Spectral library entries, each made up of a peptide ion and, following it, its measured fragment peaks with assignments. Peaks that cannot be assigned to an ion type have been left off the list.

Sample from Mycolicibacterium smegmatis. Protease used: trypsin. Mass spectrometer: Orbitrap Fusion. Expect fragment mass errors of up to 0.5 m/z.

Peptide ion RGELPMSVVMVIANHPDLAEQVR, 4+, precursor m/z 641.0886
175.08 28 y1+
456.33 52 b4+
464.28 28 y8++
532.97 21 y9++
600.53 22 b11++
625.37 21 y11++
656.37 40 a6+ or b12++
682.10 35 y12++
731.77 37 y13++
771.33 33 b7+
797.19 54 y14++
842.53 21 a8+
870.49 54 b8+
871.43 27 b8+ iso1
927.53 100 y8+
928.52 50 y8+ iso1
969.63 19 b9+
Confidence: 0.99